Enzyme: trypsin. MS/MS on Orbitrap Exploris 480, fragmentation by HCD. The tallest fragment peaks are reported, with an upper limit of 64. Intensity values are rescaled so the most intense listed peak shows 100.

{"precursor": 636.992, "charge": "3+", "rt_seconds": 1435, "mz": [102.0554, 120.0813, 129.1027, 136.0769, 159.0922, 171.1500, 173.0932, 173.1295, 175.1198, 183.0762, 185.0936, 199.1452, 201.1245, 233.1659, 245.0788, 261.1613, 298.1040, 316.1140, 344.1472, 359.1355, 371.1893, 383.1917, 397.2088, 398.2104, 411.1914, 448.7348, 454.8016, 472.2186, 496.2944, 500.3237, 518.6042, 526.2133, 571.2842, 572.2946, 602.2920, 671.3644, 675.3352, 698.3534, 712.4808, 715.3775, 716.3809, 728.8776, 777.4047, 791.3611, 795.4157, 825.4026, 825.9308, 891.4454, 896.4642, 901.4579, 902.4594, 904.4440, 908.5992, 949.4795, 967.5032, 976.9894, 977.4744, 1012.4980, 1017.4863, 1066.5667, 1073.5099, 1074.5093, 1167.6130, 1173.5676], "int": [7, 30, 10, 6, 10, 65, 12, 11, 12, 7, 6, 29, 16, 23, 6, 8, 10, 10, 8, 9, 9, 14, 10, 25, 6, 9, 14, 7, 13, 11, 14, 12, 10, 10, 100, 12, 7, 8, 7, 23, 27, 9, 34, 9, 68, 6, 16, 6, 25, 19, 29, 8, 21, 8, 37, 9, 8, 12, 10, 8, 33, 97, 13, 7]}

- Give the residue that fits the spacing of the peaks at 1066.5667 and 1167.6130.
  Between the peaks lies a gap of 101.0463, matching threonine (T), for which the residue mass is 101.0477.

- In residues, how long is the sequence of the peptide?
  18 residues long.

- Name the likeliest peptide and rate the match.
  1. EADIDVVTVATPSDLHAR (90%)

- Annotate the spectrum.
  * 175.1198 = y1
* 496.2944 = y4
* 698.3534 = y6
* 795.4157 = y7
* 398.2104 = y7 2+
* 896.4642 = y8
* 448.7348 = y8 2+
* 967.5032 = y9
* 1066.5667 = y10
* 1167.6130 = y11
* 316.1140 = b3
* 777.4047 = y7-H2O
* 949.4795 = y9-H2O
* 183.0762 = b2-H2O
* 298.1040 = b3-H2O
* 411.1914 = b4-H2O
* 526.2133 = b5-H2O
* 825.4026 = b8-H2O
* 102.0554 = a1
* 173.0932 = a2
* 344.1472 = internal DID
Probable co-eluting peptide: VVGDWLPSNER/2 at m/z 636.33, with b2 199.1452, y5 602.2920, y6 715.3775, y7 901.4579, y9 1073.5099